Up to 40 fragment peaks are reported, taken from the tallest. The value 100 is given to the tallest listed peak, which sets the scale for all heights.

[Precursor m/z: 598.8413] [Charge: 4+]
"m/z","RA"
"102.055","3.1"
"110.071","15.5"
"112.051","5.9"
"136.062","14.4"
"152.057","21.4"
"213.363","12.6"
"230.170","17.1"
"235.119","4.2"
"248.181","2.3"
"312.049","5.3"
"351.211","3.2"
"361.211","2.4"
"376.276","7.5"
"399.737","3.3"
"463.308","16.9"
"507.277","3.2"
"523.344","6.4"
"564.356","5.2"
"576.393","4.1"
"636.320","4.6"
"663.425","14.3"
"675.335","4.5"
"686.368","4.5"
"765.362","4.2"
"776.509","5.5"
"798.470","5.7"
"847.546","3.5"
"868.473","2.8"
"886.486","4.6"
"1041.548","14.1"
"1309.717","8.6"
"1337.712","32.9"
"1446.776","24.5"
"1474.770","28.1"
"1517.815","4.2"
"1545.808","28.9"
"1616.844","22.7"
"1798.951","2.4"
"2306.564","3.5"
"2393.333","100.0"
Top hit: [TMT6plex]-YNEESQK[TMT6plex]HAALSLSK[TMT6plex]
Estimated confidence: 99%
Mods: a TMT 6/10/11-plex tag on the N-terminus, a TMT 6/10/11-plex tag on K7 and a TMT 6/10/11-plex tag on K15
Calculated mass: 2391.3367 Da
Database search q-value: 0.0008
Protein's organism: Homo sapiens
Fragment matches:
imm E: 102.055
imm H: 110.071
cleaved tag: 230.170
y_1: 376.276
y_2: 463.308
b_2: 507.277
y_3: 576.393
b_3: 636.320
y_4: 663.425
b_4: 765.362
y_5: 776.509
y_6: 847.546
a_7: 1309.717
b_7: 1337.712
a_8: 1446.776
b_8: 1474.770
a_9: 1517.815
b_9: 1545.808
b_10: 1616.844
b_12-H2O: 1798.951

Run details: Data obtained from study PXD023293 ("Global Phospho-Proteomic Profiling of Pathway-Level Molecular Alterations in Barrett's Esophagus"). The sample was sourced from Homo sapiens. Sample conditions: material: esophageal biopsy; multiplexed: Barrett's esophagus, paired adjacent normal and non-Barrett's control biopsies. Proteins were cut into peptides with trypsin. MS/MS acquired on Q Exactive HF-X. Peaks come from MaxQuant's processed lists, in which most multiply charged fragments are given as 1+.